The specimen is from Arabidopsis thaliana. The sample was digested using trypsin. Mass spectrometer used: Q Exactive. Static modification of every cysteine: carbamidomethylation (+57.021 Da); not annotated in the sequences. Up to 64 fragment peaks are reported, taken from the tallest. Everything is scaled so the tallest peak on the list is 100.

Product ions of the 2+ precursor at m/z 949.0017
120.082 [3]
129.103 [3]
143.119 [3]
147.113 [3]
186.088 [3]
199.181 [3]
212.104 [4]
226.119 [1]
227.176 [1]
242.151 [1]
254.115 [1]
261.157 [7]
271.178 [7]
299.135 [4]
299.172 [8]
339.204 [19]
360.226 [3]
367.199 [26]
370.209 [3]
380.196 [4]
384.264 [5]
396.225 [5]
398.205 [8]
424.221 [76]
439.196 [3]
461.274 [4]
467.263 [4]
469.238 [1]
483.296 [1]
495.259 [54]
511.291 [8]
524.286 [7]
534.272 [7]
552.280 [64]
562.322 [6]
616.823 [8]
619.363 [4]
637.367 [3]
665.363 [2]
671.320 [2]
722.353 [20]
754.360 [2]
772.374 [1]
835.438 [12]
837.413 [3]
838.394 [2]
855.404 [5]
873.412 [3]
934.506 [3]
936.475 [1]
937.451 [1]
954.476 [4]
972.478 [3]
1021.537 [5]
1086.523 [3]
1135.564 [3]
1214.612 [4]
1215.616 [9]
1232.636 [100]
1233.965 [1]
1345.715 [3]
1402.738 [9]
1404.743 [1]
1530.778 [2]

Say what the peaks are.
147.113 y1 +K, 261.157 y2 +N, 360.226 y3 +V, 461.274 y4 +T, 562.322 y5 +T, 722.353 y6 +C, 835.438 y7 +I, 934.506 y8 +V, 1021.537 y9 +S, 1232.636 y11 +PN, 616.823 y11(2+), 1345.715 y12 +I, 1402.738 y13 +G, 254.115 b3 +[-17.0265]-QAA, 367.199 b4 +L, 424.221 b5 +G, 495.259 b6 +A, 552.280 b7 +G, 665.363 b8 +I, 129.103 y1-H2O, 1215.616 y11-NH3, 534.272 b7-H2O, 226.119 a3, 339.204 a4, 396.225 a5, 467.263 a6, 524.286 a7, 637.367 a8, 186.088 int. GAG, 212.104 int. PN, 242.151 int. ALG, 299.135 int. PNS, 299.172 int. LGAG, 398.205 int. PNSV, 511.291 int. PNSVI, 671.320 int. PNSVIC

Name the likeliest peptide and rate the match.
{"[-17.0265]-QAALGAGIPNSVICTTVNK": "99%"}